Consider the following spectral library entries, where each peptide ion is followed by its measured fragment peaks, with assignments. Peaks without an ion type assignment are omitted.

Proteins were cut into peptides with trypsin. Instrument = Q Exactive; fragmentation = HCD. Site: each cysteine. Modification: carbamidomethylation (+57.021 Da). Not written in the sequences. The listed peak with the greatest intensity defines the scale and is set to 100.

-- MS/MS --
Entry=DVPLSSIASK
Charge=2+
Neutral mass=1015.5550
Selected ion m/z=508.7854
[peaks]
72.081 : 16 [imm. V],
84.081 : 9 [imm. K-17],
86.097 : 100 [imm. L/I],
101.107 : 1 [imm. K],
129.102 : 12 [y1-18],
130.086 : 4 [y1-17],
141.066 : 3 [internal AS-18],
147.113 : 7 [y1],
157.133 : 6 [internal IA-28],
159.076 : 3 [internal AS],
173.128 : 2 [internal LS-28],
183.149 : 9 [internal PL-28],
185.128 : 3 [internal IA],
187.107 : 12 [a2],
197.128 : 1 [internal VP],
201.123 : 3 [internal LS],
211.144 : 3 [internal PL],
215.102 : 2 [b2],
234.144 : 1 [y2],
287.171 : 2 [y3-18],
305.181 : 21 [y3],
312.155 : 1 [b3],
392.731 : 1 [y8-18^2],
400.255 : 2 [y4-18],
401.736 : 9 [y8^2],
418.265 : 11 [y4],
505.297 : 1 [y5],
592.329 : 7 [y6],
705.412 : 3 [y7],
802.466 : 4 [y8]
How sure: confident

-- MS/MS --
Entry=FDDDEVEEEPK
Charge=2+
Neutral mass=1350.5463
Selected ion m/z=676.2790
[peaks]
101.108 : 1 [imm. K],
102.055 : 4 [imm. E],
120.081 : 100 [imm. F],
129.102 : 11 [y1-18],
130.086 : 2 [y1-17],
147.113 : 7 [y1],
201.123 : 2 [internal EV-28],
203.066 : 2 [internal DD-28],
226.155 : 5 [y2-18],
229.118 : 3 [internal EV],
231.061 : 4 [internal DD],
235.108 : 20 [a2],
241.082 : 2 [internal EE-18],
244.166 : 35 [y2],
245.077 : 4 [internal DE],
259.092 : 4 [internal EE],
263.102 : 15 [b2],
344.145 : 1 [internal DEV],
346.088 : 4 [internal DDD],
355.197 : 10 [y3-18],
358.160 : 2 [internal EVE],
360.102 : 4 [internal DDE],
370.125 : 1 [internal EEE-18],
373.208 : 3 [y3],
378.129 : 5 [b3],
388.134 : 2 [internal EEE],
459.173 : 2 [internal DDEV],
475.131 : 2 [internal DDDE],
484.241 : 2 [y4-18],
487.205 : 2 [internal EVEE],
493.157 : 3 [b4],
502.251 : 5 [y4],
613.285 : 2 [y5-18],
622.198 : 1 [b5],
631.294 : 9 [y5],
730.361 : 10 [y6],
841.391 : 2 [y7-18],
859.406 : 4 [y7],
974.431 : 5 [y8],
1089.459 : 10 [y9],
1204.485 : 8 [y10]
How sure: confident

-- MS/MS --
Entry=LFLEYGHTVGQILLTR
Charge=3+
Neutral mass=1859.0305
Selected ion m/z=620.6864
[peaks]
129.102 : 20 [internal VG-28],
136.076 : 29 [imm. Y],
157.097 : 4 [internal VG],
158.092 : 4 [y1-17],
173.129 : 4 [internal TV-28],
175.119 : 18 [y1],
183.113 : 5 [internal TV-18],
186.124 : 6 [y3-18^2],
195.088 : 12 [internal GH],
197.129 : 5 [internal LT-18],
199.181 : 12 [internal IL-28],
201.123 : 17 [internal TV],
215.139 : 21 [internal LT],
227.175 : 4 [internal IL],
233.165 : 100 [a2],
239.114 : 5 [internal HT],
243.134 : 14 [internal LE],
258.145 : 4 [internal TVG],
261.160 : 39 [b2],
276.167 : 4 [y2],
296.135 : 4 [internal GHT],
389.252 : 11 [y3],
406.198 : 5 [internal LEY],
502.335 : 22 [y4],
560.337 : 5 [y10-18^2],
560.837 : 6 [y10-17^2],
569.342 : 6 [y10^2],
588.847 : 4 [y11-18^2],
597.849 : 4 [y11^2],
615.420 : 10 [y5],
670.376 : 4 [y12-18^2],
670.878 : 5 [y12-17^2],
679.382 : 21 [y12^2],
734.900 : 10 [y13-18^2],
743.474 : 4 [y6],
791.441 : 12 [y14-18^2],
800.443 : 12 [y14^2],
800.505 : 38 [y7],
800.948 : 21 [y14^2 M+1],
899.566 : 30 [y8],
1000.620 : 33 [y9],
1194.701 : 5 [y11]
How sure: confident

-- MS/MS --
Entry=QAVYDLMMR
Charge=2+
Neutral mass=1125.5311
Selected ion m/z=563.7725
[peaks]
84.045 : 18 [imm. Q-17],
86.097 : 100 [imm. L/I],
88.040 : 16 [imm. D],
101.071 : 19 [a1],
104.053 : 7 [imm. M],
112.087 : 4 [imm. R-17],
136.076 : 92 [imm. Y],
143.118 : 5 [internal AV-28],
158.092 : 7 [y1-17],
171.112 : 4 [internal AV],
172.108 : 30 [a2],
175.119 : 48 [y1],
182.092 : 59 [b2-18],
183.076 : 11 [b2-17],
200.103 : 26 [b2],
201.123 : 4 [internal DL-28],
229.118 : 6 [internal DL],
251.102 : 4 [internal YD-28],
271.176 : 3 [a3],
279.097 : 11 [internal YD],
281.160 : 18 [b3-18],
282.144 : 15 [b3-17],
289.132 : 11 [y2-17],
299.171 : 16 [b3],
306.158 : 12 [y2],
378.164 : 9 [internal VYD],
392.181 : 6 [internal YDL],
420.172 : 5 [y3-17],
437.199 : 22 [y3],
444.223 : 3 [b4-18],
550.283 : 57 [y4],
554.767 : 34 [p-18^2],
559.251 : 8 [b5-18],
665.310 : 49 [y5],
672.335 : 5 [b6-18],
828.373 : 63 [y6],
927.441 : 39 [y7],
998.478 : 7 [y8]
How sure: confident

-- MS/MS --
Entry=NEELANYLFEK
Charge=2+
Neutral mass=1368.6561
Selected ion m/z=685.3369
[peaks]
102.055 : 52 [imm. E],
120.081 : 17 [imm. F],
129.102 : 28 [y1-18],
130.086 : 18 [y1-17],
136.075 : 48 [imm. Y],
147.113 : 35 [y1],
216.098 : 76 [a2],
226.082 : 43 [b2-18],
227.066 : 17 [b2-17],
244.092 : 100 [b2],
258.145 : 20 [y2-18],
276.155 : 18 [y2],
299.171 : 7 [internal LAN],
349.150 : 20 [internal ANY],
355.123 : 7 [b3-18],
356.109 : 16 [b3-17],
373.135 : 54 [b3],
391.197 : 13 [internal NYL],
423.223 : 40 [y3],
462.234 : 14 [internal LANY],
486.217 : 5 [b4],
536.307 : 19 [y4],
699.370 : 12 [y5],
813.413 : 20 [y6],
884.450 : 43 [y7],
997.536 : 23 [y8],
1108.564 : 5 [y9-18],
1126.578 : 20 [y9]
How sure: confident

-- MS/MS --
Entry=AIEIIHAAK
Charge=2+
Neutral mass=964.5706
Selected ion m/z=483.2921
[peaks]
84.045 : 2 [imm. E-18],
84.081 : 6 [imm. K-17],
86.097 : 74 [imm. L/I],
102.055 : 4 [imm. E],
110.071 : 16 [imm. H],
129.102 : 6 [y1-18],
130.086 : 4 [y1-17],
147.113 : 6 [y1],
157.133 : 100 [a2],
181.108 : 1 [internal HA-28],
185.128 : 29 [b2],
200.139 : 2 [y2-18],
201.123 : 1 [y2-17],
209.103 : 6 [internal HA],
215.139 : 5 [internal IE-28],
218.149 : 2 [y2],
223.155 : 1 [internal IH-28],
243.134 : 4 [internal IE],
251.150 : 3 [internal IH],
270.168 : 1 [y5^2],
280.140 : 2 [internal HAA],
289.186 : 6 [y3],
314.171 : 6 [b3],
322.187 : 3 [internal IHA],
364.234 : 2 [internal IIH],
382.226 : 6 [y7-18^2],
393.224 : 1 [internal IHAA],
408.235 : 1 [y4-18],
426.245 : 13 [y4],
435.271 : 2 [internal IIHA],
447.774 : 2 [y8^2],
493.277 : 4 [internal EIIH],
539.329 : 7 [y5],
652.413 : 8 [y6],
763.447 : 3 [y7-18],
781.455 : 14 [y7]
How sure: confident